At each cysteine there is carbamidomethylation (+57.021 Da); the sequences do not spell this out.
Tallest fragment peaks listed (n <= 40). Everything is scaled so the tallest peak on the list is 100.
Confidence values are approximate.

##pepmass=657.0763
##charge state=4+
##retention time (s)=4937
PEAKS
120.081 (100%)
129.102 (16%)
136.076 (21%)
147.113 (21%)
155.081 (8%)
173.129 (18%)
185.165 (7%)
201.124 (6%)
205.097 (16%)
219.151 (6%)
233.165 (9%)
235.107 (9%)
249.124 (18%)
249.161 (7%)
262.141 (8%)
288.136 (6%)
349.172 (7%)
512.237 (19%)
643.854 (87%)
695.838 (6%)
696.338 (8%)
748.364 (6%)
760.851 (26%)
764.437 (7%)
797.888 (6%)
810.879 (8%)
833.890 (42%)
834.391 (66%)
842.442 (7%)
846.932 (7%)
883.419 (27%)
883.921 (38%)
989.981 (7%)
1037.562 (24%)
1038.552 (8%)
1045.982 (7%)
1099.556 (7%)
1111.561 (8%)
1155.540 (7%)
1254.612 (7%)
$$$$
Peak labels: 147.113 [y1+], 262.141 [y2+], 349.172 [y3+], 512.237 [y4+], 695.838 [y11++], 833.890 [y13++], 883.419 [y14++], 989.981 [y16++], 205.097 [b2+], 129.102 [y1-H2O+], 1045.982 [y17-NH3++], 288.136 [b3-H2O+], 842.442 [b8-H2O+], 173.129 [internal TV-CO], 201.124 [internal TV], 120.081 [immonium F], 136.076 [immonium Y], 696.338 [y11++ isotope], 834.391 [y13++ isotope], 883.921 [y14++ isotope]
Best candidate: FGTVLENVVFEEHIREVDYSDK - 90%
Mods: none
Precursor error: +0.1 ppm
Intensity explained: 62%
Bonds covered: 9 of 21
Observed mass: 2624.276 Da
Residues whose order the peaks leave open: F1-G2, T3-E6, N7-V8, F10-E11, E12-D18

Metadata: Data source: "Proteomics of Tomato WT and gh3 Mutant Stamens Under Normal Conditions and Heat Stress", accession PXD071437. Derived from Solanum lycopersicum. Recorded for this sample: strain: Micro-Tom; material: stamens from 10 mm floral buds. The proteins were cleaved with trypsin. These spectra were measured on Q Exactive.